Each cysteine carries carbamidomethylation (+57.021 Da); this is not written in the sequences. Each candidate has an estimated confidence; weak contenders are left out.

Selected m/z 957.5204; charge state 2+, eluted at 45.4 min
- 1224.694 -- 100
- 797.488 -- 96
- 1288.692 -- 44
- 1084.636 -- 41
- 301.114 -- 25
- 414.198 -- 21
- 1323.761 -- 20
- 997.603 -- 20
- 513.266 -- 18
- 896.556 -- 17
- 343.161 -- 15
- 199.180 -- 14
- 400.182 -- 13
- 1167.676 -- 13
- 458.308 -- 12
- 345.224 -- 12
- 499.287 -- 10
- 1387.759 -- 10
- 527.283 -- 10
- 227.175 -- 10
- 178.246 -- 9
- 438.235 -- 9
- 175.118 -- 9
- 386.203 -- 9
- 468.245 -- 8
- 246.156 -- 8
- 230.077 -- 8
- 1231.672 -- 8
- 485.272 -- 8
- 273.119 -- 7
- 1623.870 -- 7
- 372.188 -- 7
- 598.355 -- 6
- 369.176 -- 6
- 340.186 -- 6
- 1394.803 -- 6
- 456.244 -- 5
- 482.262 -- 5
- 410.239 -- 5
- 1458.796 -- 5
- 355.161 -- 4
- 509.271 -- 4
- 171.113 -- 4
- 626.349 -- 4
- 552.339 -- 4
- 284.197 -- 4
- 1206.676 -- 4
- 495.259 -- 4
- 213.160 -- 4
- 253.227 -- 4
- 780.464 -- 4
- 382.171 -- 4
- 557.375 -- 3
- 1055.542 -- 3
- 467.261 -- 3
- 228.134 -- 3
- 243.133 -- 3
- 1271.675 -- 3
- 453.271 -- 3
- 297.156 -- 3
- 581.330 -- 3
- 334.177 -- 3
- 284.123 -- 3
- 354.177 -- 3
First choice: ILGGDAVGM[Oxidation]STIPEVIVAR
Estimated probability: 99%
PTMs: oxidation on M9
Elemental formula: C83H144N22O27S
Intensity explained: 63%
Bond coverage: 14 of 18
Protein: Purine nucleoside phosphorylase (D2S45_01150, A0A3R8G9Y3)
Position in protein: 200-218
Organism: Prevotella intermedia
Peak labels: 1224.694 (y12-CH4SO), 1288.692 (y12), 1084.636 (y10), 301.114 (GGDA internal), 1323.761 (y13-CH4SO), 997.603 (y9), 896.556 (y8), 343.161 (LGGD internal), 199.180 (a2), 1167.676 (y11-CH4SO), 458.308 (y4), 345.224 (y3), 499.287 (a6), 1387.759 (y13), 527.283 (b6), 227.175 (b2), 438.235 (b5-H2O), 175.118 (y1), 246.156 (y2), 230.077 (GGD internal), 1231.672 (y11), 1623.870 (y17-CH4SO), 598.355 (a7), 340.186 (IPE internal), 1394.803 (y14-CH4SO), 456.244 (b5), 1458.796 (y14), 509.271 (b6-H2O), 626.349 (b7), 284.197 (b3), 557.375 (y5), 228.134 (LGG internal), 1271.675 (y12-NH3)

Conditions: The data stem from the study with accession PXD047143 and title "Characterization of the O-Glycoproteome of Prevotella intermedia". The sample is from Prevotella intermedia ATCC 25611 = DSM 20706. Sample details: strain: ATCC 25611. The protein sample was treated with trypsin for digestion. The instrument in this experiment was Orbitrap Fusion Lumos.